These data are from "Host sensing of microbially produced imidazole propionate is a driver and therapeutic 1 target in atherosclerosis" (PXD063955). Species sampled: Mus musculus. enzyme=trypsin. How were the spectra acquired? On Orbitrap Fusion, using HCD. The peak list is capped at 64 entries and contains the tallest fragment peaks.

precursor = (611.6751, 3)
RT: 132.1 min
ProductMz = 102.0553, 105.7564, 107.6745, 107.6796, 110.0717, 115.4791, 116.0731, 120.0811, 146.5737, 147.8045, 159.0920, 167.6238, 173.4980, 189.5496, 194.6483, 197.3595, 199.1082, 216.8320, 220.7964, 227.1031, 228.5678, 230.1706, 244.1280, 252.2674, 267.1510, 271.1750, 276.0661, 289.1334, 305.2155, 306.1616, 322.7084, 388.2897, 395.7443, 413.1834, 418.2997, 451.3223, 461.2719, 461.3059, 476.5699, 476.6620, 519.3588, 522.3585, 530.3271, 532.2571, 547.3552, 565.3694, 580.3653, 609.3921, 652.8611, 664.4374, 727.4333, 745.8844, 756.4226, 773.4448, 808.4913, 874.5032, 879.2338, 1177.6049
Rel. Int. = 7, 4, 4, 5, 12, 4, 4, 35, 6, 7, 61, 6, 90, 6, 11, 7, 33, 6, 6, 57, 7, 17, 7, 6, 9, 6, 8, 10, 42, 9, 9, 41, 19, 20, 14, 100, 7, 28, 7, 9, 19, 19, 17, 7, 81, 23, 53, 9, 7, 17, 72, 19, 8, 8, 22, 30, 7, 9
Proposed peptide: NK(tmtpro)PEWFFEK(tmtpro), high
Modifications: a TMTpro tag on K2 and a TMTpro tag on K9; Formula: C76[13C]14H131N15[15N]4O21; Precursor error: -4.5 ppm; Bond coverage: 7 of 8; Source protein: Glutathione S-transferase omega-1 (Gsto1, O09131); Position in protein: 58-66; Stretches of unproven order: N1-K2
Labelled peaks: 451.3223 y1; 580.3653 y2; 727.4333 y3; 874.5032 y4; 547.3552 b2; 322.7084 b3^2; 773.4448 b4; 530.3271 b2-NH3; 756.4226 b4-NH3; 519.3588 a2; 199.1082 internal PE-CO; 227.1031 internal PE; 413.1834 internal PEW; 102.0553 imm(E); 120.0811 imm(F); 159.0920 imm(W); 305.2155 tag ion